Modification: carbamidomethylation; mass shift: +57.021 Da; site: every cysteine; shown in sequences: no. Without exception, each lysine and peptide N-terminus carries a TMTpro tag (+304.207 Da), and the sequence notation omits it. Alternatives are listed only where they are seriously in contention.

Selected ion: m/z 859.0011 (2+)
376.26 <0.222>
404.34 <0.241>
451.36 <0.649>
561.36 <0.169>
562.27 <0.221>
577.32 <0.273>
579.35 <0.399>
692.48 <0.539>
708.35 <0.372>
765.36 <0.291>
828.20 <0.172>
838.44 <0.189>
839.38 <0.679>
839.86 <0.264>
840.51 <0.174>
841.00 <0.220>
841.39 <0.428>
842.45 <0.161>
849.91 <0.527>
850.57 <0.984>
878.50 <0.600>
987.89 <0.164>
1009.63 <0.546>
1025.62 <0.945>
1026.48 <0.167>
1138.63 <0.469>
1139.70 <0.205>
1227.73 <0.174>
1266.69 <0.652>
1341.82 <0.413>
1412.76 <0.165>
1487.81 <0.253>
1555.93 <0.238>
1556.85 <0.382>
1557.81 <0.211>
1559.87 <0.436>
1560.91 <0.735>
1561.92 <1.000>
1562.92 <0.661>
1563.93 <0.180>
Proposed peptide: ANSMGLFLQK, probability 99%
Mods: only the fixed ones
Formula: C65[13C]14H131N15[15N]4O20S
Calculated monoisotopic mass: 1715.9890 Da
Matched intensity: 54%
Cleavages seen: 9 of 9
Precursor neutral mass: 1715.988 Da
Order not shown by the fragments: none
Assignments: 451.36 is y1; 579.35 is y2; 692.48 is y3; 839.38 is y4; 1009.63 is y6; 1227.73 is y8; 1341.82 is y9; 376.26 is b1; 577.32 is b3; 708.35 is b4; 765.36 is b5; 878.50 is b6; 1025.62 is b7; 1138.63 is b8; 1266.69 is b9; 561.36 is y2-H2O; 562.27 is y2-NH3; 849.91 is p-H2O^2; 1026.48 is b7 13C; 1139.70 is b8 13C

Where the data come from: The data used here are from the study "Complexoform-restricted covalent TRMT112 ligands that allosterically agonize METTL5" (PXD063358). Sampled organism(s): Homo sapiens. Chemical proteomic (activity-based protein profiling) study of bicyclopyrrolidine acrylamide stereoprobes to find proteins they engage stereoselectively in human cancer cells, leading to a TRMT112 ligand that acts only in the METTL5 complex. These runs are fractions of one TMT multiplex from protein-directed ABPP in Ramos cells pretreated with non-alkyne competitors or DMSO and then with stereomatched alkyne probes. Sample details: strain: Ramos; material: cells; extract: streptavidin enrichment of probe-labelled proteins (protein-directed ABPP); method: TMT multiplex, MS3, Orbitrap; multiplexed conditions: DMSO or competitors FWG-1A, FWG-1B, FWG-2A, FWG-2B (50 µM, 3 h) followed by alkyne probes FWG-3A, FWG-3B, FWG-4A, FWG-4B (10 µM, 1 h); fraction: 01. Protease used: trypsin. Fragmentation by CID. Fragment masses are of low resolution, good to about 0.5 m/z.